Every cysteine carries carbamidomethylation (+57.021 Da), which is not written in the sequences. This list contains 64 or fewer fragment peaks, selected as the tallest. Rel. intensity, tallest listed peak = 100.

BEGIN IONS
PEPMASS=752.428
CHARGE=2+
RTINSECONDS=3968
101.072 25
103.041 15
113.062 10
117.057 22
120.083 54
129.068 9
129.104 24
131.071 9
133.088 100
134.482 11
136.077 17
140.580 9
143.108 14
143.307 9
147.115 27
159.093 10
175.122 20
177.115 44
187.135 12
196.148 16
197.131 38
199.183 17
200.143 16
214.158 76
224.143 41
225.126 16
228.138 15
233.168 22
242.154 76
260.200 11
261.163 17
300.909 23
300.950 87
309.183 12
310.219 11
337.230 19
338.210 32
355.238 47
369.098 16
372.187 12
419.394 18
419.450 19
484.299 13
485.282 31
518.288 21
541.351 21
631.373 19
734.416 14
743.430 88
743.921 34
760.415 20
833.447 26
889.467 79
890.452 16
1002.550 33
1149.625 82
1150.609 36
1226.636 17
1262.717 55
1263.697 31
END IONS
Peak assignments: 147.115 y1; 260.200 y2; 518.288 y4; 631.373 y5; 760.415 y6; 889.467 y7; 1002.550 y8; 1149.625 y9; 1262.717 y10; 242.154 b2; 355.238 b3; 129.104 y1-H2O; 224.143 b2-H2O; 225.126 b2-NH3; 337.230 b3-H2O; 338.210 b3-NH3; 484.299 b4-H2O; 485.282 b4-NH3; 1226.636 b10-H2O; 101.072 a1; 214.158 a2; 743.430 p-H2O²⁺; 743.921 p-NH3²⁺; 233.168 internal-IF-CO; 261.163 internal-IF; 120.083 imm F
Potential peptides:
1. QLIFLEEIEELK, 99%
Mods: none | Elemental formula: C70H114N14O22 | Bond coverage: 9 of 11 | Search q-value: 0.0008 | Taxon: Carnobacterium maltaromaticum | Neutral mass: 1502.841 Da

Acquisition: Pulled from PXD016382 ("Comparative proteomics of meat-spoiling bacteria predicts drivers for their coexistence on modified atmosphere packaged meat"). Digestion enzyme: trypsin. Mass spectrometer Q Exactive HF-X, fragmentation HCD.